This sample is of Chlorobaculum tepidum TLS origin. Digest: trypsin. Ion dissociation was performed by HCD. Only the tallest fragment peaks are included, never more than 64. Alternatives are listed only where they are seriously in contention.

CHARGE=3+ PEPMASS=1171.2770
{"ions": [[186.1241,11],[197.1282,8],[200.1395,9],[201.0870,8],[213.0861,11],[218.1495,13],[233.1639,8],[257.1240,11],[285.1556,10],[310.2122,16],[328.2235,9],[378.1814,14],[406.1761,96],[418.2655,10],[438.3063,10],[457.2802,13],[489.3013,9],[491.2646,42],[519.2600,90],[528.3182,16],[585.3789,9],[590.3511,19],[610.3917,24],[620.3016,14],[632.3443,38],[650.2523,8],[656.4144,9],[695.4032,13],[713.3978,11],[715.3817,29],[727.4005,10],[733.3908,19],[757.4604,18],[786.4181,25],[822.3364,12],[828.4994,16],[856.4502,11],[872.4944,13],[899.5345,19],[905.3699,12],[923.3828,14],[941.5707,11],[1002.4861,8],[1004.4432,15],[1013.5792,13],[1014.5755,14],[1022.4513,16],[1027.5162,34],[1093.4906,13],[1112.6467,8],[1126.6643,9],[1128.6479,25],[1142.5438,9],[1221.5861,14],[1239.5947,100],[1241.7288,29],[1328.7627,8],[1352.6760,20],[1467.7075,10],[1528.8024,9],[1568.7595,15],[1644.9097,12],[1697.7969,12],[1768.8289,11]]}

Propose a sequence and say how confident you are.
[Gln->pyro-Glu]-QFFLITAKPVLFAANVAETDLPDGNEHTATVAK - 99%

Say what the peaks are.
- PV internal, 197.1282
- y2-H2O, 200.1395
- AE internal, 201.0870
- PD internal, 213.0861
- y2, 218.1495
- AAN internal, 257.1240
- ANV internal, 285.1556
- PVL internal, 310.2122
- LIT internal, 328.2235
- a3, 378.1814
- b3, 406.1761
- y4, 418.2655
- KPVL internal, 438.3063
- PVLF internal, 457.2802
- y5, 489.3013
- a4, 491.2646
- b4, 519.2600
- PVLFA internal, 528.3182
- y6, 590.3511
- y12^2, 620.3016
- b5, 632.3443
- PDGNEH internal, 650.2523
- b6-H2O, 715.3817
- b6, 733.3908
- b7-H2O, 786.4181
- y8, 856.4502
- b16^2, 872.4944
- y10, 1027.5162
- b10, 1128.6479
- y11, 1142.5438
- y12-H2O, 1221.5861
- y12, 1239.5947
- b11, 1241.7288
- y13, 1352.6760
- y14, 1467.7075
- y15, 1568.7595
- b15, 1644.9097
- y16, 1697.7969
- y17, 1768.8289

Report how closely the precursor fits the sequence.
Theory gives m/z 1171.2751; the error is then +1.6 ppm.

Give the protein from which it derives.
Ribosome-binding ATPase YchF (ychF, Q8KFN7), residues 192 to 224.